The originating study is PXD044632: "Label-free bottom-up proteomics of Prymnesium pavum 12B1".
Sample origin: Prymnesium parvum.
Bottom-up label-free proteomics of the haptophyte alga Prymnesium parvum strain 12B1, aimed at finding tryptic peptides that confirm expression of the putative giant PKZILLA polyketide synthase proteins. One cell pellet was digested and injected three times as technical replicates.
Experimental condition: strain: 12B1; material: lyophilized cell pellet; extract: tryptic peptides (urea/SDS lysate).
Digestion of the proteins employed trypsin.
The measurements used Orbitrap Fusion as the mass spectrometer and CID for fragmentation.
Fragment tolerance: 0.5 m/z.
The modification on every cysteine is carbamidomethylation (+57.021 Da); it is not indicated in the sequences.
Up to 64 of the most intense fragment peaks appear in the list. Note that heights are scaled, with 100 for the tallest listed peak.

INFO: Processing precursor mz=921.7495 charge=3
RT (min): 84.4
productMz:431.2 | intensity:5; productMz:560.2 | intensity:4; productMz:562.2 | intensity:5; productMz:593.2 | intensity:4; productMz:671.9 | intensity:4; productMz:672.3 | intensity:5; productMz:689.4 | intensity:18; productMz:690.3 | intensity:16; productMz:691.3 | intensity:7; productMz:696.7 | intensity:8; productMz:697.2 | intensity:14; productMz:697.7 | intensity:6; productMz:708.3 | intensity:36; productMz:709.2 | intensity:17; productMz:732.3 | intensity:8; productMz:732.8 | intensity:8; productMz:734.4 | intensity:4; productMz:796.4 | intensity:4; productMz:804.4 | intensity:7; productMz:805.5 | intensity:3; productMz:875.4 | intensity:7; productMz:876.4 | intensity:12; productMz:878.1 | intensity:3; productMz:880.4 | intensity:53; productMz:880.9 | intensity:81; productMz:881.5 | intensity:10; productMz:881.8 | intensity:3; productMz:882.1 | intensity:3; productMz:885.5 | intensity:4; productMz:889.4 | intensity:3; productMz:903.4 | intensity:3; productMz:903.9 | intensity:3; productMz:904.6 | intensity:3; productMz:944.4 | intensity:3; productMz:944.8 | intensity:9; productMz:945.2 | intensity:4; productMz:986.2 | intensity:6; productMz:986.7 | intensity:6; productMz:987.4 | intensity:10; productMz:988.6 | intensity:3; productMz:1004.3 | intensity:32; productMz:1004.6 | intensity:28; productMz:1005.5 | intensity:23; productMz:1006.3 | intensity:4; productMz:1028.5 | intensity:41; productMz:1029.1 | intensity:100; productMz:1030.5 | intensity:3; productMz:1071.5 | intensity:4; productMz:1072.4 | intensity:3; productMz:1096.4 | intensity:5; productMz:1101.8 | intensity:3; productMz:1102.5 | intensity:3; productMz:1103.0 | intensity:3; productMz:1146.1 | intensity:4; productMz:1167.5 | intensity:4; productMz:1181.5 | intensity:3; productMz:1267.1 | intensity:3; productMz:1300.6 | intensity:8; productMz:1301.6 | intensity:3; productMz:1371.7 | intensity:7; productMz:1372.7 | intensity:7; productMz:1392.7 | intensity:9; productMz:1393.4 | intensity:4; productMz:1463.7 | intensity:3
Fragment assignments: 689.4 is y6, 804.4 is y7, 875.4 is y8, 1167.5 is y10, 1392.7 is y12, 697.2 is y12^2+, 1463.7 is y13, 732.8 is y13^2+, 796.4 is y14^2+, 944.4 is y17^2+, 1028.5 is y19^2+, 708.3 is b6, 876.4 is b8, 1300.6 is b12, 1371.7 is b13, 672.3 is y6-17, 880.4 is y16^2+ or b16^2+, 987.4 is b9-17 or y9-17, 1004.3 is y9 or b9, 709.2 is b6 iso1, 1301.6 is b12 iso1, 1372.7 is b13 iso1
Proposed sequence: VDMQSFPAQPAQAPQYEADPAMQSR (99%)
Modified residues: none
Chemical formula: C118H179N33O40S2
Cleavages seen: 9 of 24
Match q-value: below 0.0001
From protein: Zn(2)-C6 fungal-type domain-containing protein (AB1Y20_000950, A0AB34K6W8)
Residues: 342-366
Order not shown by the fragments: V1-F6, P7-A8, Q9-A11, P14-Q15, Y16-E17, P20-R25